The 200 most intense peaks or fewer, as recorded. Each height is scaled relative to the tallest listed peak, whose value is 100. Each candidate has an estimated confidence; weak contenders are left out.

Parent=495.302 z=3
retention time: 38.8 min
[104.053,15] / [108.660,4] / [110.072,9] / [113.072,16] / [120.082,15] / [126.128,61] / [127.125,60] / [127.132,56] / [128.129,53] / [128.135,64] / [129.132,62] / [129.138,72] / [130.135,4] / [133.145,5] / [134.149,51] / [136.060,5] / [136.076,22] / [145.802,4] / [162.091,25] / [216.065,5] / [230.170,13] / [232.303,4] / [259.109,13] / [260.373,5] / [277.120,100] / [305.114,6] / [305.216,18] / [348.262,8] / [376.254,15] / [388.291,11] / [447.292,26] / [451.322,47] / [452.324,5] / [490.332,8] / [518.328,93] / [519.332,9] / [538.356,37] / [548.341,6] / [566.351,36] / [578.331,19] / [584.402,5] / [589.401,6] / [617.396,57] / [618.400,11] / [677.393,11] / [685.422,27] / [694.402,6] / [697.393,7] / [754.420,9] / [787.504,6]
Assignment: (+304.21)-AAAVLGMDK(+304.21)
Reliability: very strong
Molecular formula: C53[13C]14H116N12[15N]4O18S
Monoisotopic mass: 1482.8725 Da
Explained intensity: 71%
Bond coverage: 8 of 8
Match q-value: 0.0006
From protein: Huntingtin (Htt, P42859)
Position in protein: 2726-2734
Neutral mass: 1482.884 Da
Fragment ions:
immonium M 104.053
reporter ion 126.128
reporter ion 127.125
reporter ion 127.132
reporter ion 128.129
reporter ion 128.135
reporter ion 129.132
reporter ion 129.138
reporter ion 130.135
reporter ion 133.145
reporter ion 134.149
tag ion 305.216
a1+ 348.262
b1+ 376.254
b2+ 447.292
y1+ 451.322
y1+ M+1 452.324
a3+ 490.332
b3+ 518.328
b3+ M+1 519.332
y2-H2O+ 548.341
y2+ 566.351
a4+ 589.401
b4+ 617.396
b4+ M+1 618.400
y3+ 697.393
y4+ 754.420
b6+ 787.504

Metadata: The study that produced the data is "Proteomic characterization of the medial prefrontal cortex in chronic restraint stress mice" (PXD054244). The sample was taken from Mus musculus. Experimental condition: material: medial prefrontal cortex. Enzymatic digestion was performed using trypsin. Data acquired on Orbitrap Fusion Lumos.